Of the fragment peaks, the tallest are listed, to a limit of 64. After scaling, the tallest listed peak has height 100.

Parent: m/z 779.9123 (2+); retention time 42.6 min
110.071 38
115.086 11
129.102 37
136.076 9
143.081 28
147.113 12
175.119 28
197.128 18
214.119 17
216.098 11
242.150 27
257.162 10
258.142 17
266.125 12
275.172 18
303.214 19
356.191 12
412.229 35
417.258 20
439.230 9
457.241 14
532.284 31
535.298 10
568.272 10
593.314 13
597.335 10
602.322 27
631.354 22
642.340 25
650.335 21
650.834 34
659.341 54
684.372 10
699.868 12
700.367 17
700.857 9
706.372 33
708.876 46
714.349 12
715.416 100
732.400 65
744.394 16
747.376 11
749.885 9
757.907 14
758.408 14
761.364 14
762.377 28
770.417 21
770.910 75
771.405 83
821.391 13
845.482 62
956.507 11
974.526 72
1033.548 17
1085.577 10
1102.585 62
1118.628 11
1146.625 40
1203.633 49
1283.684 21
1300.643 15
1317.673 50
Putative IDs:
1) AAVNTQELTVN[Deamidated]NKR (good, 95%)
2) AAVNTQELTVNN[Deamidated]KR (speculative, 5%)
Chemical formula: C64H111N21O24; Calculated monoisotopic mass: 1557.8111 Da; Mass error: -0.7 ppm; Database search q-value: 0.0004; Residues the ladder does not order: none
Assigned peaks for the leading candidate: 175.119 y1 +R, 303.214 y2 +K, 417.258 y3 +N, 532.284 y4 +N[Deamidated], 631.354 y5 +V, 732.400 y6 +T, 845.482 y7 +L, 974.526 y8 +E, 1102.585 y9 +Q, 1203.633 y10 +T, 602.322 y10^2, 1317.673 y11 +N, 659.341 y11^2, 708.876 y12^2 +V, 744.394 y13^2 +A, 143.081 b2 +AA, 242.150 b3 +V, 356.191 b4 +N, 457.241 b5 +T, 956.507 y8-H2O, 593.314 y10-H2O^2, 1300.643 y11-NH3, 650.335 y11-H2O^2, 650.834 y11-NH3^2, 699.868 y12-H2O^2, 700.367 y12-NH3^2, 439.230 b5-H2O, 568.272 b6-NH3, 115.086 a2, 770.910 precursor-H2O^2, 771.405 precursor-NH3^2, 214.119 int VN, 216.098 int NT

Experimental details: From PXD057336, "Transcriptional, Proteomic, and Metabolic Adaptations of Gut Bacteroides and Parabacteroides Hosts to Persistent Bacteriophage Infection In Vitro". Pellets and lyophilized supernatants were lysed in SDS/TEAB, reduced with DTT, alkylated with IAA and trypsin-digested on S-Trap columns. 1D nanoLC-MS/MS ran on a 75 cm C18 column with a 140 min gradient on an Orbitrap Exploris 480, top-15 DDA. The digesting enzyme was trypsin. Which instrument and fragmentation? Orbitrap Exploris 480 and HCD.